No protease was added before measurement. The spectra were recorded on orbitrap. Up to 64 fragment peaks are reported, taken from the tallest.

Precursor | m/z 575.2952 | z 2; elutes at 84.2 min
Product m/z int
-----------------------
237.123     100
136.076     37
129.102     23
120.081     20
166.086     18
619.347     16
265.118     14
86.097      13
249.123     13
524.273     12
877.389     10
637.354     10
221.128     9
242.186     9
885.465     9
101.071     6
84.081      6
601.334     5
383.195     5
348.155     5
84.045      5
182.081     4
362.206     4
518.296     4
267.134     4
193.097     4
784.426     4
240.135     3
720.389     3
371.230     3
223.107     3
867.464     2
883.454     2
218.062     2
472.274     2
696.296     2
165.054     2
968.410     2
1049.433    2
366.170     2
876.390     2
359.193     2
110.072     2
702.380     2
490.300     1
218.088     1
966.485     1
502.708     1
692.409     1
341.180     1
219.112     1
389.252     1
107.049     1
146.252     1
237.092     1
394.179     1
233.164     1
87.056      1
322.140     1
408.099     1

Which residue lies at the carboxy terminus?
Phenylalanine, symbol F.

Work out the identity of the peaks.
y1: 166.086
y2: 267.134
y4: 524.273
y5: 637.354
y6: 784.426
y7: 885.465
b2: 265.118
b3: 366.170
b7: 883.454
y2-H2O: 249.123
y5-H2O: 619.347
y7-H2O: 867.464
b3-H2O: 348.155
b8-H2O: 966.485
a2: 237.123
int(LK): 242.186
int(KET-H2O): 341.180
int(KET): 359.193
int(TFL): 362.206
int(LKE): 371.230
int(FLK): 389.252
int(LKET): 472.274
int(TFLK): 490.300
int(FLKE): 518.296
E-H2O immonium: 84.045
K-NH3 immonium: 84.081
L/I immonium: 86.097
F immonium: 120.081
Y immonium: 136.076

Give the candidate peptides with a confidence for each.
TYTFLKETF
Conf.: 0.99
Runners-up: none

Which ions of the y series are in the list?
y1, y2, y4, y5, y6 and y7.